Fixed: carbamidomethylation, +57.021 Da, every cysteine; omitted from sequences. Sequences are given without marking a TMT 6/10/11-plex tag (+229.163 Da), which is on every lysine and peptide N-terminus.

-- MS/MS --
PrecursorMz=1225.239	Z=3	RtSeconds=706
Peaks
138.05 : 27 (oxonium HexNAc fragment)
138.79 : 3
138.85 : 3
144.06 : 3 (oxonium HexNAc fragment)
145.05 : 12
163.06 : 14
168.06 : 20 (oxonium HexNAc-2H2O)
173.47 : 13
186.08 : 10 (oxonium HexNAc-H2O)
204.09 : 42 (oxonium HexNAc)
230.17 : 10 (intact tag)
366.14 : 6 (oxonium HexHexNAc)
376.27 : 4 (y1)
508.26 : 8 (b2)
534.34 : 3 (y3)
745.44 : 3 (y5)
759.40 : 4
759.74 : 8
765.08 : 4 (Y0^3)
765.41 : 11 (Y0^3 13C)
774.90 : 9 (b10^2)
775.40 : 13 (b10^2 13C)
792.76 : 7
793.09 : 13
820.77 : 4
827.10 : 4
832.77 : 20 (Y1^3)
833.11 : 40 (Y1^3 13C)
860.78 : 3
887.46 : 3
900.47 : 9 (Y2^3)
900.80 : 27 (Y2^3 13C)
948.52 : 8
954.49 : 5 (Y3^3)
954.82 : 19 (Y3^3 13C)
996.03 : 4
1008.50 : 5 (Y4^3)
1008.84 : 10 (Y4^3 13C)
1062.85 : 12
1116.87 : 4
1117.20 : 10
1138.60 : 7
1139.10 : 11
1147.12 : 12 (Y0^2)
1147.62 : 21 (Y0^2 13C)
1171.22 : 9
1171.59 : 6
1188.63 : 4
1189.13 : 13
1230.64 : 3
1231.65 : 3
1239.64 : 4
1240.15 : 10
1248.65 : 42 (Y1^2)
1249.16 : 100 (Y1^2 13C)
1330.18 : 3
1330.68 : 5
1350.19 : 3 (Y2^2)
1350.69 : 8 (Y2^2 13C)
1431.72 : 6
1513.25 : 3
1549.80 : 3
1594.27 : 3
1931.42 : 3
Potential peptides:
1) YDSSASSTYKPN[+1378.4757]GTK isolated at M+2 [90%]
Modifications: an N-glycan of composition HexNAc2Hex6 on N12
Molecular formula: C144[13C]12H250N23[15N]3O73
Calculated mass: 3670.6963 Da
Protein match: Aspartic-type endopeptidase-like protein (CTHT_0016370, G0S288)
Position in protein: 128-142
Taxon: Chaetomium thermophilum
Residues whose order the peaks leave open: Y1-D2, S3-K10, P11-N12, G13-T14

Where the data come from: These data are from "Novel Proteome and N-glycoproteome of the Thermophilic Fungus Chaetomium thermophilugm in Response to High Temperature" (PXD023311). The sample comes from Thermochaetoides thermophila. The sample: strain: CGMCC 3.17990; material: mycelium; medium: CCM medium; time: 3 days growth; temperature: 30, 50 and 55 °C mixed in one TMT set; fraction: 9. The digestion used trypsin. The instrument was Q Exactive Plus, and the fragmentation method was HCD.